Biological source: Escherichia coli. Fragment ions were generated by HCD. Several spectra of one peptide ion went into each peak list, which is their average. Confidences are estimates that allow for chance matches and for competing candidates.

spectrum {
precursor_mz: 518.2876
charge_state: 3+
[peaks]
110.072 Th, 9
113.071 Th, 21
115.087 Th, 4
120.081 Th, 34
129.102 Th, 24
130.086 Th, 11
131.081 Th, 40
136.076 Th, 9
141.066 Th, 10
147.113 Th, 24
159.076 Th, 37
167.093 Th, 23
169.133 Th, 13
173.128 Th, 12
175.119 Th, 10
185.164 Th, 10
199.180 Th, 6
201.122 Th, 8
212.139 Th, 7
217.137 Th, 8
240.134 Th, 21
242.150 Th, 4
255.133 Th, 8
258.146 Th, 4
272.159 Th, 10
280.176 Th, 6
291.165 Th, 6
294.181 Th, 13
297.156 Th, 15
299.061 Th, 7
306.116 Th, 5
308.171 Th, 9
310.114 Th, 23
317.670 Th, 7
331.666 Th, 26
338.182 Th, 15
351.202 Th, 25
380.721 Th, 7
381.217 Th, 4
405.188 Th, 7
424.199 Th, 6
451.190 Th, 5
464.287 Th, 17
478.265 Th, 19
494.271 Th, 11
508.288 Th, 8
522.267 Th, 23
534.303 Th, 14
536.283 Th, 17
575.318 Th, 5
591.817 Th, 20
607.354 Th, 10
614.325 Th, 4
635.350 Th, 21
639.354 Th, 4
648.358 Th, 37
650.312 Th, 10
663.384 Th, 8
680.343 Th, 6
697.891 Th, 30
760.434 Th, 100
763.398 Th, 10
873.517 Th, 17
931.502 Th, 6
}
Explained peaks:
y1 147.113
y2 294.181
y3 351.202
y4 464.287
y6 663.384
y7 760.434
y7++ 380.721
y8 873.517
y9++ 534.303
y10++ 591.817
y11++ 648.358
y12++ 697.891
b2 159.076
b3 258.146
b6 680.343
y1-H2O 129.102
y1-NH3 130.086
y5-NH3 575.318
y11-H2O++ 639.354
b2-H2O 141.066
b3-H2O 240.134
b6-H2O++ 331.666
b10-H2O++ 536.283
a2 131.081
internal TV-CO 173.128
internal TV 201.122
internal QI 242.150
internal H(cam)I-CO 280.176
internal PAQ 297.156
internal H(cam)I 308.171
internal DH(cam) 310.114
internal VIDH(cam) 522.267
internal PAQIGF 614.325
immonium H 110.072
immonium F 120.081
y7++ 13C 381.217
Suggested sequence: GTVIDH(cam)IPAQIGFK
Confidence: firm
Modifications: carbamidomethylation on H6 | Formula: C71H113N19O20 | Cleavages seen: 11 of 13 | Source protein: Aspartate carbamoyltransferase regulatory chain (pyrI, P0A7F3) | Order taken from the database: G1-T2, A9-Q10